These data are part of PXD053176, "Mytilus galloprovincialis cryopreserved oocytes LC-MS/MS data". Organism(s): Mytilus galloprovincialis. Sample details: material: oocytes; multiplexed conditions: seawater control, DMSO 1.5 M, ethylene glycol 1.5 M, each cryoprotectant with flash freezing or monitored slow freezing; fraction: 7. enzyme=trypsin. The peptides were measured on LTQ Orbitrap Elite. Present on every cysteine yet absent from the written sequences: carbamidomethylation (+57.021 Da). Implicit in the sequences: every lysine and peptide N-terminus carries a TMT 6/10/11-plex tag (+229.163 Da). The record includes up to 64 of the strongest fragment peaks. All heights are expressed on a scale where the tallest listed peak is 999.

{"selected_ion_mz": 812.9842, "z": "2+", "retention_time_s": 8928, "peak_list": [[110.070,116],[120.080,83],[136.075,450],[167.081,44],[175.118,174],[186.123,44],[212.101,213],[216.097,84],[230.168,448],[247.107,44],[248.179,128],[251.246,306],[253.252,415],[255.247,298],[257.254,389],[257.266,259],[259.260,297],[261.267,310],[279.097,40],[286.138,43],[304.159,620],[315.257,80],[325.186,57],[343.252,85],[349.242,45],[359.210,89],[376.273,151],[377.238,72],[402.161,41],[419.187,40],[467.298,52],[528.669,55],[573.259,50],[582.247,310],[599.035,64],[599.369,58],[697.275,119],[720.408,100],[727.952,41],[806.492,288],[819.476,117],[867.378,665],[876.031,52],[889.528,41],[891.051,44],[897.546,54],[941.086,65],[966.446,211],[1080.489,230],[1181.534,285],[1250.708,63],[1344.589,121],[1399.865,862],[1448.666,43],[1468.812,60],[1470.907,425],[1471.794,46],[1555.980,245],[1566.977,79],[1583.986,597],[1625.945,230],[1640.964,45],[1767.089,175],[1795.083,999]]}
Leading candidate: EITFVPGLYK (prob. 90%)
PTMs: only the fixed ones; Chemical formula: C73[13C]8H127N13[15N]2O19; Error: -6.4 ppm; Intensity explained: 14%; Bonds covered: 4 of 9; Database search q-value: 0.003; Source protein: DNA topoisomerase 2 (MGAL_10B066694, A0A8B6FY98); Protein positions: 105-114; Precursor neutral mass: 1623.954 Da
Fragment annotation: 376.27 (y1), 806.49 (y5), 359.21 (b1), 720.41 (b4), 819.48 (b5), 120.08 (imm F), 136.08 (imm Y), 230.17 (tag ion)
Likely co-fragmented peptide: ILFRPKADALPNIYTNVGLDYDER, 4+, precursor 813.70. Ions: 175.12 (y1), 304.16 (y2), 419.19 (y3), 582.25 (y4), 697.28 (y5), 867.38 (y7), 966.45 (y8), 1080.49 (y9), 1181.53 (y10), 1344.59 (y11), 1399.87 (b8), 1470.91 (b9), 1583.99 (b10), 1795.08 (b12)